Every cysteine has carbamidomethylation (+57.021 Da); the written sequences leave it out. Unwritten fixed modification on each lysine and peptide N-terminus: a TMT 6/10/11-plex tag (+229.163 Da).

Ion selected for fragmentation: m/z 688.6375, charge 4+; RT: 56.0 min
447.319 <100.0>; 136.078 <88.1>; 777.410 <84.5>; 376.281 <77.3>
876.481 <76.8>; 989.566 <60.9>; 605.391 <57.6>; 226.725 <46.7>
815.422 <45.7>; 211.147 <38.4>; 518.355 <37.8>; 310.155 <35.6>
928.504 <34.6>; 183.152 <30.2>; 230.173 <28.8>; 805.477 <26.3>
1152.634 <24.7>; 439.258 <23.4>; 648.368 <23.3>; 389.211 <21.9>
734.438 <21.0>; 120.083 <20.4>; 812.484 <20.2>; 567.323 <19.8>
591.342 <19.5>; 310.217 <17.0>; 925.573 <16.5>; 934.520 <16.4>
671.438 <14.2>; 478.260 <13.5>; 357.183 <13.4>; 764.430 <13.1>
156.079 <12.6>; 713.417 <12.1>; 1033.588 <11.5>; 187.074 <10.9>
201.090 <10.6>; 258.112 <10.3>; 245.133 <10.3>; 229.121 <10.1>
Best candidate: TM[Oxidation]LGEVLYPLVEQVEAESAAK (99%)
Mods: oxidation on M2
Elemental formula: C117[13C]8H205N25[15N]2O39S
Monoisotopic mass: 2750.4818 Da
Mass error: +14.2 ppm
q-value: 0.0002
Neutral mass: 2750.521 Da
Residues the ladder does not order: T1-M2, P9-Q13
Annotated peaks:
- 136.08: Imm-Y
- 183.15: PL-CO internal
- 187.07: GE internal
- 201.09: EA internal
- 211.15: PL internal
- 229.12: EV internal
- 230.17: intact tag
- 258.11: EQ internal
- 310.22: PLV internal
- 357.18: VEQ internal
- 376.28: y1+
- 439.26: PLVE internal
- 447.32: y2+
- 478.26: b2+
- 518.36: y3+
- 567.32: PLVEQ internal
- 591.34: b3+
- 605.39: y4+
- 648.37: b4+
- 713.42: b5-CH4SO+
- 734.44: y5+
- 777.41: b5+
- 805.48: y6+
- 812.48: b6-CH4SO+
- 876.48: b6+
- 925.57: b7-CH4SO+
- 934.52: y7+
- 989.57: b7+
- 1033.59: y8+
- 1152.63: b8+

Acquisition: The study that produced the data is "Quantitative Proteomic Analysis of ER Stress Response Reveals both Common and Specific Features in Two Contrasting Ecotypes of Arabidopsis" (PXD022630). Species sampled: Arabidopsis thaliana. Conditions of this sample: material: whole seedlings. Protease: trypsin. Instrument: Q Exactive; fragmentation: HCD.